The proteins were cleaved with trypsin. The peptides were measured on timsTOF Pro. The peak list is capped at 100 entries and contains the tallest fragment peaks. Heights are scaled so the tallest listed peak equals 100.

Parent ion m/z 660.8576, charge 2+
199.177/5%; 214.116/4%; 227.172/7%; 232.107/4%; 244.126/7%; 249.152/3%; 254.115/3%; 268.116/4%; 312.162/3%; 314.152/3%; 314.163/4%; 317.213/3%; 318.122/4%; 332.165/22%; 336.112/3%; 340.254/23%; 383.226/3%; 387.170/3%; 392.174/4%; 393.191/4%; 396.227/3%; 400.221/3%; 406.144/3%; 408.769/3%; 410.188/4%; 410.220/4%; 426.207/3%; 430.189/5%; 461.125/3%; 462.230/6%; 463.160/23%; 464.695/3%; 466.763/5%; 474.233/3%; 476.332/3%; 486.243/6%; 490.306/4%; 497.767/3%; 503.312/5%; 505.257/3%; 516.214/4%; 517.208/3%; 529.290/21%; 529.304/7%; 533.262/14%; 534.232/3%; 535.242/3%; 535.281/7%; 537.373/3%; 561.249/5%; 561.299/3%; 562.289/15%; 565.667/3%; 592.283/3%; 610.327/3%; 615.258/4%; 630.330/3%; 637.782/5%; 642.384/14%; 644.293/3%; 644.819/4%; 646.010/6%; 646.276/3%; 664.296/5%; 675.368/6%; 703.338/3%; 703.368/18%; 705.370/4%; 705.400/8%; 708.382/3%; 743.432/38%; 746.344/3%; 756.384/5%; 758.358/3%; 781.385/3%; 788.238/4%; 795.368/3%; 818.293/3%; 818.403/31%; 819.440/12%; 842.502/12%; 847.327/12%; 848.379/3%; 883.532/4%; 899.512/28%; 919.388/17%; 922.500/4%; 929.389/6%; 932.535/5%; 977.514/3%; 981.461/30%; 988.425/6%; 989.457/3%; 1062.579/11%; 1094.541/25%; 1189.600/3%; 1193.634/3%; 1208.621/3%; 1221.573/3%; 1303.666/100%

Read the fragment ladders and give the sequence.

Precursor m/z = 660.8576, charge = 2+, neutral mass = 1319.701 Da.

With water plus a proton (19.018) as the starting point, the y ladder from the C-terminus reads:
y ion 462.230: +443.212 = a stretch that the mass alone does not identify
y ion 533.262: +71.032 = A
y ion 703.368: +170.106 = a gap that could be A + V, or G + L/I
y ion 818.403: +115.035 = D
y ion 981.461: +163.058 = Y
y ion 1094.541: +113.080 = L/I
Gap between the last y ion and the whole peptide (MH+): 226.17 = a mass that would fit L/I + L/I

b series, read from the N-terminus, starting from a proton (1.007):
b2 227.172: +226.165 = a mass that would fit L/I + L/I
b3 340.254: +113.082 = L/I
b4 503.312: +163.058 = Y
b6 675.368: +172.056 = a gap that could be D + G

Joining the ladders at b 675.368 and y 703.368: 57.02 = G
Joining the ladders at b 675.368 and y 533.262: 113.09 = L/I

Together the steps give (226.165 Da)LYDGLA(443.212 Da), with each open stretch written as its mass. L is written for L/I.

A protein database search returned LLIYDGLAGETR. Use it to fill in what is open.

LL accounts for the 226.165 gap (calc. 226.168).
GETR accounts for the 443.212 gap (calc. 443.213).
Calculated mass 1319.709 Da; observed 1319.701 Da.

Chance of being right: 99%
Explained peaks: 199.177: a2, 227.172: b2, 340.254: b3, 462.230: y4, 503.312: b4, 533.262: y5, 675.368: b6, 703.368: y7, 818.403: y8, 981.461: y9, 1094.541: y10, 1189.600: y11-H2O